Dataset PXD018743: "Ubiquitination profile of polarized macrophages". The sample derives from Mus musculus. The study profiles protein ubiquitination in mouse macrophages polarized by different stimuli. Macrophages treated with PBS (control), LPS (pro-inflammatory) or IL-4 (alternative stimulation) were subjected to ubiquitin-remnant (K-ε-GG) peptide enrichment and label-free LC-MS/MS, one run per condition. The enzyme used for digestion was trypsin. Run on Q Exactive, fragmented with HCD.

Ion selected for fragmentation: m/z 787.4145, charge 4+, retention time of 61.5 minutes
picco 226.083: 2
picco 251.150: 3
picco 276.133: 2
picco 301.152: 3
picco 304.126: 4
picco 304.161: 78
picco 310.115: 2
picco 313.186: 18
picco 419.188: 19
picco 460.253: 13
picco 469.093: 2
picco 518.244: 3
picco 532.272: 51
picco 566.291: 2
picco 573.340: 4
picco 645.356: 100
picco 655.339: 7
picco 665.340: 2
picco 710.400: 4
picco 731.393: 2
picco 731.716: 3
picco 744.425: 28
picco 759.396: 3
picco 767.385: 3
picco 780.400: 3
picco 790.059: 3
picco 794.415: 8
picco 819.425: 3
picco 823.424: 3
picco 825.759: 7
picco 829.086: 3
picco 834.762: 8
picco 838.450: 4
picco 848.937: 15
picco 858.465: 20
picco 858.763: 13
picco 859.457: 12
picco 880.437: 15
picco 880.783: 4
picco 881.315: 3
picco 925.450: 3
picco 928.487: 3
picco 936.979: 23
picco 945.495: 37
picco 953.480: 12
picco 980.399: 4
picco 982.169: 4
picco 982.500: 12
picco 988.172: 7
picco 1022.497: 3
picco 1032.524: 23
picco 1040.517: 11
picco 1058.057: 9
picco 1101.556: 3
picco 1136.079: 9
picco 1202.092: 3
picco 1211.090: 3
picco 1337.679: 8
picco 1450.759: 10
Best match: AIQFLHQDSPSLIHGDIK(gg)SSNVLLDER - almost certain, 99%
Modified residues: a diglycine remnant of ubiquitin on K18 | Monoisotopic mass: 3145.6156 Da | Matched intensity: 85% | Measured neutral mass: 3145.629 Da
Ion assignments: y5 at 645.356; y2 at 304.161; y4 at 532.272; y8 at 945.495; y6 at 744.425; y9 at 1032.524; b17++ at 936.979; y7 at 858.465; y3 at 419.188; b3 at 313.186; b16++ at 880.437; y14++ at 848.937; b4 at 460.253; y22+++ at 858.763; b8 at 953.480; b9 at 1040.517; b13 at 1450.759; b20-H2O++ at 1136.079; b18++ at 1058.057; b14++ at 794.415; b22+++ at 834.762; b12 at 1337.679; y25+++ at 988.172; b7 at 838.450; b6 at 710.400; b5 at 573.340; b19++ at 1101.556; b9-H2O at 1022.497; b21++ at 1202.092; int SNV at 301.152; int LH at 251.150; y13++ at 780.400; int HGD at 310.115; y14+++ at 566.291; int QF at 276.133